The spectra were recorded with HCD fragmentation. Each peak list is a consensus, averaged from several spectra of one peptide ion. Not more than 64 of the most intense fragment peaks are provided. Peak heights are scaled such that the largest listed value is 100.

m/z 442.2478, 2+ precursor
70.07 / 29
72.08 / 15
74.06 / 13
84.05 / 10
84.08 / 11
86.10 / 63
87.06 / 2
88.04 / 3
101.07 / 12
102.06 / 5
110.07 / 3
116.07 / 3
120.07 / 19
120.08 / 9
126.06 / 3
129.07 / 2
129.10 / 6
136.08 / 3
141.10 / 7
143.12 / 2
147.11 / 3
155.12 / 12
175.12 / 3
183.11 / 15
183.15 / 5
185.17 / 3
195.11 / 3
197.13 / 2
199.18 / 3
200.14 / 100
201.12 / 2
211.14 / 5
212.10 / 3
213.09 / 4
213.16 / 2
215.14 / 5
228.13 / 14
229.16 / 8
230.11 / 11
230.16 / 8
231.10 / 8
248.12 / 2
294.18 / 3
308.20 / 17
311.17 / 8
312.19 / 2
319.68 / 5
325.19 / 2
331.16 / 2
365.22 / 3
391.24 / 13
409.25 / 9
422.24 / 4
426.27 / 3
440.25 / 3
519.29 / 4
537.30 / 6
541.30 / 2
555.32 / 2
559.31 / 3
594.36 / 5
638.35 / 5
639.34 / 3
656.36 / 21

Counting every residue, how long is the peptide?
8 residues in total.

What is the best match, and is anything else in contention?
NIPPSIDK
Est. probability: 98%

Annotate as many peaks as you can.
147.11 -> y1; 559.31 -> y5; 656.36 -> y6; 228.13 -> b2; 325.19 -> b3; 422.24 -> b4; 129.10 -> y1-H2O; 541.30 -> y5-H2O; 638.35 -> y6-H2O; 319.68 -> y6-H2O 2+; 87.06 -> a1; 200.14 -> a2; 183.11 -> SI-H2O internal; 183.15 -> IP-CO internal; 195.11 -> PP internal; 201.12 -> SI internal; 211.14 -> IP internal; 308.20 -> IPP internal; 70.07 -> Imm-P; 84.08 -> Imm-K-NH3; 86.10 -> Imm-L/I; 88.04 -> Imm-D

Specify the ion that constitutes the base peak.
Assignment for m/z 200.14: a2, i.e. the first 2 residues (NI), charge 1+, minus CO.

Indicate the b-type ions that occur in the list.
b2, b3 and b4.

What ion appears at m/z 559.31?
m/z 559.31 is identified as y5, representing the last 5 residues (PSIDK), charge 1+.

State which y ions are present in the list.
y1, y5 and y6.